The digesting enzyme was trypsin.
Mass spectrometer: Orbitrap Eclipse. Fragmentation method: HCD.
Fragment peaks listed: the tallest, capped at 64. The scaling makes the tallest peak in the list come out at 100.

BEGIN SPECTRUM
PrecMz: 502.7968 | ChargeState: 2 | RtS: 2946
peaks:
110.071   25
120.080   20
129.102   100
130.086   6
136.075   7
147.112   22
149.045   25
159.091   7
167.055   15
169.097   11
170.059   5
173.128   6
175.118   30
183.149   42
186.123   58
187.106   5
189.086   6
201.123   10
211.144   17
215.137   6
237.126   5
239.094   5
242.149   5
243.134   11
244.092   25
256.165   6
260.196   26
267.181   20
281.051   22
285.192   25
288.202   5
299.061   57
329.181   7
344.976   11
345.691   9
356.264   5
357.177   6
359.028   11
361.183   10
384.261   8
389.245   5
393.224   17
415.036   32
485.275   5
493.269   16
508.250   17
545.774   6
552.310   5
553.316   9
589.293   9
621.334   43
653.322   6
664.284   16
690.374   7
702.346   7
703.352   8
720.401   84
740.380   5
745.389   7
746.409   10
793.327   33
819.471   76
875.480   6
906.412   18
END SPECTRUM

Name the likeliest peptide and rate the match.
GKVVIDAFR - 99%

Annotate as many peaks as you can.
imm F 120.080 | b2-NH3 169.097 | y1 175.118 | b2 186.123 | b3-H2O 267.181 | b3 285.192 | a4 356.264 | b4 384.261 | y3 393.224 | y4 508.250 | y5 621.334 | y6 720.401 | y7 819.471

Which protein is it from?
26S proteasome non-ATPase regulatory subunit 14 (Psmd14, G3I179), residues 153 to 161.

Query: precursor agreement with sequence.
Theoretical m/z 502.7980; mass error -2.4 ppm.